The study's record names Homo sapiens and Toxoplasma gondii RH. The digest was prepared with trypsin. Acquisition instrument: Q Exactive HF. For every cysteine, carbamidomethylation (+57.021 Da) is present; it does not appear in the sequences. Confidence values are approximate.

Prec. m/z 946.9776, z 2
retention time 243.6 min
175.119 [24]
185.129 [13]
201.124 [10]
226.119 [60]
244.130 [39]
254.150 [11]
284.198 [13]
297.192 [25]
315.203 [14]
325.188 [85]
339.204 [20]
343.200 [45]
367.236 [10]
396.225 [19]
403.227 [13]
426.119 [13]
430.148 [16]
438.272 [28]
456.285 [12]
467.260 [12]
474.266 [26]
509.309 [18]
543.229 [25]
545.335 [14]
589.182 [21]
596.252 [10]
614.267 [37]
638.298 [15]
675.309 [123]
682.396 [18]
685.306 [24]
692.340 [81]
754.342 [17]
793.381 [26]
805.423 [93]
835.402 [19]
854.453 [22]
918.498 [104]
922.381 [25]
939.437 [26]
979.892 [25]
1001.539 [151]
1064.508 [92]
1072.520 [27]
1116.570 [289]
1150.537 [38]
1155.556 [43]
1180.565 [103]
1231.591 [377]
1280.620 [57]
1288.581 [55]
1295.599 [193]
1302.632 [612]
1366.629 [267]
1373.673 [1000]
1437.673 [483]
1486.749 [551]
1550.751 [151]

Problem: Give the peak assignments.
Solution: 175.12 [y1], 403.23 [y3], 474.27 [y4], 692.34 [y5], 805.42 [y6], 918.50 [y7], 1180.57 [y9], 1295.60 [y10], 1366.63 [y11], 1437.67 [y12], 1550.75 [y13], 244.13 [b3], 343.20 [b4], 456.29 [b5], 675.31 [y5-NH3], 1001.54 [y8-CH4SO], 1116.57 [y9-CH4SO], 1231.59 [y10-CH4SO], 1302.63 [y11-CH4SO], 1373.67 [y12-CH4SO], 1486.75 [y13-CH4SO], 226.12 [b3-H2O], 325.19 [b4-H2O], 438.27 [b5-H2O], 509.31 [b6-H2O], 315.20 [a4], 284.20 [internal-VIA]

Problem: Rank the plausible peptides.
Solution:
1. AATVIAADDM[+15.9949]LLW[+31.9898]ALDR	90%

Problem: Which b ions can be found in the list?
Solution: b3, b4 and b5.

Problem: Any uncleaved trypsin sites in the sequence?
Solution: Zero missed sites.

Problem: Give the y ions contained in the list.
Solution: y1, y3, y4, y5, y6, y7, y9, y10, y11, y12 and y13.

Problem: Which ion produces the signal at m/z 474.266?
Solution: m/z 474.266 is assigned as y4, that is, the last 4 residues (ALDR), charge 1+.